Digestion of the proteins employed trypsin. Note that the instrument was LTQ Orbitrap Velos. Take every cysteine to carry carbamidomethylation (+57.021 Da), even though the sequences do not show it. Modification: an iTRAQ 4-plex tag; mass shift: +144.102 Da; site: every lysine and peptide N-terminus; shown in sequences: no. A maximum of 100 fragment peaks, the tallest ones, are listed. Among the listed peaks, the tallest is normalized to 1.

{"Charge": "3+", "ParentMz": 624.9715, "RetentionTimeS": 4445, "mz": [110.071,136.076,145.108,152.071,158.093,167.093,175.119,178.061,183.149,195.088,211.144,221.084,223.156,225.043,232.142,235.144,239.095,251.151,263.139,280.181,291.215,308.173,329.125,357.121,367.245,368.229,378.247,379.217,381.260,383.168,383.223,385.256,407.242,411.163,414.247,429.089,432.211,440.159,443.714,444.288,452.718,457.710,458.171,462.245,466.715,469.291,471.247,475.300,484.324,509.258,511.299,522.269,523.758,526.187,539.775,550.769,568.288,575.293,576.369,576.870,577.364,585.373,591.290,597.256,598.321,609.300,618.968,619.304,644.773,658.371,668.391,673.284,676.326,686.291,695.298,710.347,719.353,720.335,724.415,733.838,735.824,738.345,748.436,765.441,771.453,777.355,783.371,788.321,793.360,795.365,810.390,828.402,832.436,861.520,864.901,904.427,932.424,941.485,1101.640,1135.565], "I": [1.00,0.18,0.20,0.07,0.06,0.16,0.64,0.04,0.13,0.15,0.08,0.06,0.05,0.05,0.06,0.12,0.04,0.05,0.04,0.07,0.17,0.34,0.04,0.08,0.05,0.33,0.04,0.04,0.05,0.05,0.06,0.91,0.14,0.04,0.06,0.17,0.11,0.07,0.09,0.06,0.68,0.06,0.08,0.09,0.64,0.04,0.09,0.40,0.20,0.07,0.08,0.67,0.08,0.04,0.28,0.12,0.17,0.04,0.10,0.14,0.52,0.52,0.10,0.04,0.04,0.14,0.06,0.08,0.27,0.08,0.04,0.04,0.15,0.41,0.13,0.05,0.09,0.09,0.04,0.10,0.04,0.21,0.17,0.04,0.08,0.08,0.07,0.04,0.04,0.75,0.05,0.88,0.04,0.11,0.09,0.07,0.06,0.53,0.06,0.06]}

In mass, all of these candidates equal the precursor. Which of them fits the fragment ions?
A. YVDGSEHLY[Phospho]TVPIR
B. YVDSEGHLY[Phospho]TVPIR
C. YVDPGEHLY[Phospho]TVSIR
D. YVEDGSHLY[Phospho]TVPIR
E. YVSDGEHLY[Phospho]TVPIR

B
b and y ions matched to peaks: 20 for A, 24 for B, 8 for C, 18 for D and 19 for E.

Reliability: confident, 99%
Identified fragments:
- 110.07: immonium H
- 136.08: immonium Y
- 158.09: y1-NH3
- 167.09: internal GH-CO
- 175.12: y1
- 183.15: internal PI-CO
- 195.09: internal GH
- 211.14: internal PI
- 223.16: internal HL-CO
- 251.15: internal HL
- 280.18: a1
- 308.17: b1
- 329.13: internal LY[Phospho]-CO
- 357.12: internal LY[Phospho]
- 367.25: y3-H2O
- 368.23: y3-NH3
- 385.26: y3
- 407.24: b2
- 411.16: internal SEGH
- 440.16: internal LY[Phospho]T-H2O
- 457.71: b7-H2O++
- 458.17: internal LY[Phospho]T
- 462.25: y7-H2O++
- 466.72: b7++
- 471.25: y7++
- 484.32: y4
- 522.27: b3
- 539.78: y8++
- 568.29: y9++
- 585.37: y5
- 591.29: b4-H2O
- 609.30: b4
- 618.97: parent-H2O+++
- 619.30: parent-NH3+++
- 644.77: b9++
- 676.33: y11++
- 686.29: b10-H2O++
- 695.30: b10++
- 710.35: a5
- 720.34: b5-H2O
- 733.84: y12++
- 735.82: b11-H2O++
- 738.35: b5
- 777.36: b6-H2O
- 783.37: y13++
- 793.36: b12++
- 795.37: b6
- 810.39: y6-H2O
- 828.40: y6
- 904.43: a7
- 932.42: b7
- 941.49: y7
- 1135.57: y9